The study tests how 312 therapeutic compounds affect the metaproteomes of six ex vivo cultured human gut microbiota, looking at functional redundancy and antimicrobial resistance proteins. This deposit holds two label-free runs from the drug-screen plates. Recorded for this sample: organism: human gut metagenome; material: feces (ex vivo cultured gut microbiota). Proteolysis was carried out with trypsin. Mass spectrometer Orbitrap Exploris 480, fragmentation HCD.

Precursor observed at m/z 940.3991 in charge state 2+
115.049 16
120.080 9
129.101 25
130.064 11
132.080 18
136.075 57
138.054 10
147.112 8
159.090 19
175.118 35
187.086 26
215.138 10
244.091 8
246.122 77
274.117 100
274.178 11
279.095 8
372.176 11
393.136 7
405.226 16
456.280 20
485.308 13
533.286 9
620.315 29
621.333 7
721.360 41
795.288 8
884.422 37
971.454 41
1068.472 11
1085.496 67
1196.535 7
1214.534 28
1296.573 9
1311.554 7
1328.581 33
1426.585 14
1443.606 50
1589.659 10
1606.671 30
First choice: SWYDNENSYTSQMVR
Reliability: confident
Mods: none
Precursor mass error: -0.3 ppm
Explained intensity: 77%
Bond coverage: 12 of 14
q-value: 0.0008
Specificity: one end was not made by the enzyme
Peak labels: 136.075: Y immonium | 159.090: W immonium | 175.118: y1 | 244.091: internal NE | 246.122: a2 | 274.117: b2 | 279.095: internal YD | 393.136: internal YDN | 405.226: y3 | 533.286: y4 | 620.315: y5 | 721.360: y6 | 795.288: b6 | 884.422: y7 | 971.454: y8 | 1068.472: y9-NH3 | 1085.496: y9 | 1196.535: y10-H2O | 1214.534: y10 | 1311.554: y11-NH3 | 1328.581: y11 | 1426.585: y12-NH3 | 1443.606: y12 | 1606.671: y13